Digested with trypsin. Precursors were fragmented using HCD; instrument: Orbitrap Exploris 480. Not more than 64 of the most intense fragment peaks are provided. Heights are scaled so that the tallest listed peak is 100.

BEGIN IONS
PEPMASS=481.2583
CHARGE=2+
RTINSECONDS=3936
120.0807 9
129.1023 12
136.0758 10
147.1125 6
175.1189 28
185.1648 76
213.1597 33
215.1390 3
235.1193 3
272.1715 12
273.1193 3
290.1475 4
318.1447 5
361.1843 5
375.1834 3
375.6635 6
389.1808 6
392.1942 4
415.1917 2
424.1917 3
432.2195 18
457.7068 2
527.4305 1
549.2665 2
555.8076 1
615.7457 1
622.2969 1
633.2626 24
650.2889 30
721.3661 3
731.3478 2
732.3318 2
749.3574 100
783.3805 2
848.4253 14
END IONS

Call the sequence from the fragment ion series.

For precursor m/z 481.2583 and charge 2+: neutral mass 960.502 Da.

y ions: C-terminus first, starting mass water plus a proton (19.018):
y1 175.1189: +156.1011 = R
y2 290.1475: +115.0286 = D
y3 361.1843: +71.0368 = A
y4 432.2195: +71.0352 = A
y? 650.2889: +218.0694 = perhaps A + M(+15.99), or M + S (order unknown)
y? 749.3574: +99.0685 = V
y? 848.4253: +99.0679 = V
Step from the final y ion to the whole peptide (MH+): 113.08 = L/I

That gives LVV[218.0694]AADR; these steps do not settle the rest. Leu and Ile weigh the same, so both are written L.

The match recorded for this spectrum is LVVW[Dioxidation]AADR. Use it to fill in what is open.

W[Dioxidation] accounts for the 218.0694 gap (calc. 218.069).
The whole peptide comes to 960.503 Da, against 960.502 measured.

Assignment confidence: 90%
Fragment matches: 175.1189: y1 +R | 290.1475: y2 +D | 361.1843: y3 +A | 432.2195: y4 +A | 650.2889: y5 +W[Dioxidation] | 749.3574: y6 +V | 375.1834: y6++ | 848.4253: y7 +V | 213.1597: b2 +LV | 273.1193: y2-NH3 | 415.1917: y4-NH3 | 633.2626: y5-NH3 | 731.3478: y6-H2O | 732.3318: y6-NH3 | 185.1648: a2 | 318.1447: int. VW[Dioxidation] | 389.1808: int. VW[Dioxidation]A